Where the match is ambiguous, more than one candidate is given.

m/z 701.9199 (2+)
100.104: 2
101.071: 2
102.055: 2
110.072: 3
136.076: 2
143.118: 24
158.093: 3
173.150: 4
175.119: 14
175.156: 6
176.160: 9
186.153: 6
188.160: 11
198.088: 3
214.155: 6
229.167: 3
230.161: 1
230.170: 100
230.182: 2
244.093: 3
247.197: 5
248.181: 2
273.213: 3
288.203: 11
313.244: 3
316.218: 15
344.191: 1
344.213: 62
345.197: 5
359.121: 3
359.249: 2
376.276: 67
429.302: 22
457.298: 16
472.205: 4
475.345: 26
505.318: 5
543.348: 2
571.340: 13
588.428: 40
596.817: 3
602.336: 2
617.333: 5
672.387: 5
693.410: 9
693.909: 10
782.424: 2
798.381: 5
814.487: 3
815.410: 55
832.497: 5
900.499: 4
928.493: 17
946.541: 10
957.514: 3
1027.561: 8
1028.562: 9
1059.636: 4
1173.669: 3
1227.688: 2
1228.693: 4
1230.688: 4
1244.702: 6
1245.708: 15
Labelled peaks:
376.276  y1 +K[+229.1629]
475.345  y2 +V
588.428  y3 +I
832.497  y5 +ED
946.541  y6 +N
344.213  b1 +[+229.1629]-N
457.298  b2 +I
571.340  b3 +N
815.410  b5 +ED
928.493  b6 +I
1027.561  b7 +V
359.249  y1-NH3
814.487  y5-H2O
798.381  b5-NH3
316.218  a1
429.302  a2
543.348  a3
900.499  a6
693.410  parent-NH3^2
244.093  int. NE
359.121  int. NED
472.205  int. INED
102.055  immonium E
230.170  intact tag
693.909  parent-NH3^2 13C
1028.562  b7 13C
First choice: [+229.1629]-NINEDIVK[+229.1629]
Match probability: 99%
Formula: C56[13C]8H109N13[15N]2O19; Calculated mass: 1401.8233 Da; Error: +1.4 ppm; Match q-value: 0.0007; Protein match: Caveolin-3 (Cav3, P51637); Protein positions: 31-38; Species: Mus musculus; Precursor neutral mass: 1401.825 Da

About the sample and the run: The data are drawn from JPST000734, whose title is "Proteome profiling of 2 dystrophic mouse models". Species sampled: Mus musculus. Sample conditions: strain: C57BL/6 background; material: tibialis anterior muscle; health: mixed: healthy and Duchenne muscular dystrophy models; time: 16 weeks of age; multiplexed genotypes: wild type, mdx, mdx52 (3 mice each); fraction: IEF fraction 21. Enzymatic digestion was performed using trypsin. MS2 spectra: HCD, acquired on Q Exactive.